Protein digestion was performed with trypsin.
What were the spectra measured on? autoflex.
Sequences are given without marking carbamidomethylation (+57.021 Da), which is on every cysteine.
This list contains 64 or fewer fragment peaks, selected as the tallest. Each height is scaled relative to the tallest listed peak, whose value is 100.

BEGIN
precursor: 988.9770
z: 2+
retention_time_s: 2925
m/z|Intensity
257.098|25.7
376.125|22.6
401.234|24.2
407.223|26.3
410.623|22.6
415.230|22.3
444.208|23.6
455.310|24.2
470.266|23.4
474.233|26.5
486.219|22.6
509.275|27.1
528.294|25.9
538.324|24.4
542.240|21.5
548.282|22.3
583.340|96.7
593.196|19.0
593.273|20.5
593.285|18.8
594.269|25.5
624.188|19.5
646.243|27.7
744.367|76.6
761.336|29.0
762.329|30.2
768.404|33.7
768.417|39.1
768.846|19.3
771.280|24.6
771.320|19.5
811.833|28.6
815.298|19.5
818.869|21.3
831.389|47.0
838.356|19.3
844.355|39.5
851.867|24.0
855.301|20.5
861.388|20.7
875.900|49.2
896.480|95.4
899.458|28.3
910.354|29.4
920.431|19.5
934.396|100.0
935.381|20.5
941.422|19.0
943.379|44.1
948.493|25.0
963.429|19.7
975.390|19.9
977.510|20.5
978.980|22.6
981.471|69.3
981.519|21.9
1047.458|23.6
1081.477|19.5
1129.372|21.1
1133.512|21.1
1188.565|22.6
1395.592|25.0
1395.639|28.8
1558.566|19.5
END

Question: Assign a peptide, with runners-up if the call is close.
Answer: ILNLEGQQFPDEETSEK
Match confidence: confident

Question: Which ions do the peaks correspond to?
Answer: y5+ (593.273), y8+ (934.396), y9+ (1081.477), y13++ (762.329), y14++ (818.869), y15++ (875.900), b5+ (583.340), b7+ (768.417), b8+ (896.480)

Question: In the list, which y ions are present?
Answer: y5, y8, y9, y13, y14 and y15.

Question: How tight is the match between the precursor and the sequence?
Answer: That is an error of +1.0 ppm, since the calculated m/z is 988.9760.

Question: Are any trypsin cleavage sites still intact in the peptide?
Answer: There are none.